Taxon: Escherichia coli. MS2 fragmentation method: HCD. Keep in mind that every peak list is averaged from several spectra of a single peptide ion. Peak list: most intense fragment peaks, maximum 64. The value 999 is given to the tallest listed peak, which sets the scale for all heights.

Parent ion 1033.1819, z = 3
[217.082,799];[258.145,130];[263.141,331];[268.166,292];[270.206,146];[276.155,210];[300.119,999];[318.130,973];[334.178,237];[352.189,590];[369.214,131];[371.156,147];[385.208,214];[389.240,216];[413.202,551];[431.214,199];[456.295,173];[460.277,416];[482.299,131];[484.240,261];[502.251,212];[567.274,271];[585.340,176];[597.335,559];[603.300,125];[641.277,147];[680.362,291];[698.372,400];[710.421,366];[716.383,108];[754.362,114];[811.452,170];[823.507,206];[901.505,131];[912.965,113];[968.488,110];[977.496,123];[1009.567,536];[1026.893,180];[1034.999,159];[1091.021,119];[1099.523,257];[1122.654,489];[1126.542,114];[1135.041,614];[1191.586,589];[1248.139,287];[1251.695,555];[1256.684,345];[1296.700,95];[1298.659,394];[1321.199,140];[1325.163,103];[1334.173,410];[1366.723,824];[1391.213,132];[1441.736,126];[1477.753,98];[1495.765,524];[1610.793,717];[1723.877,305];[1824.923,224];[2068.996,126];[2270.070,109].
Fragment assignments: 276.155: y2; 389.240: y3; 460.277: y4; 597.335: y5; 710.421: y6; 823.507: y7; 1009.567: y9; 1122.654: y10; 1251.695: y11; 1366.723: y12; 1495.765: y13; 1610.793: y14; 1723.877: y15; 1824.923: y16; 912.965: y16 2+; 977.496: y17 2+; 2068.996: y18; 1034.999: y18 2+; 1099.523: y19 2+; 1135.041: y20 2+; 1191.586: y21 2+; 1298.659: y23 2+; 1334.173: y24 2+; 217.082: b2; 318.130: b3; 431.214: b4; 502.251: b5; 603.300: b6; 716.383: b7; 258.145: y2-H2O; 1477.753: y13-H2O; 968.488: y17-H2O 2+; 1325.163: y24-H2O 2+; 300.119: b3-H2O; 413.202: b4-H2O; 484.240: b5-H2O; 698.372: b7-H2O; 811.452: b8-H2O
Sequences that fit: {"SETIATLLAEDETLDEN(+0.98)ELGEILHAIEK": "99%"}
Modified residues: deamidation on N17
Elemental formula: C133H217N31O53
Matched intensity: 73%
Backbone bonds with an ion: 24 of 27
Protein: Polyribonucleotide nucleotidyltransferase (pnp, P05055)
Species: Escherichia coli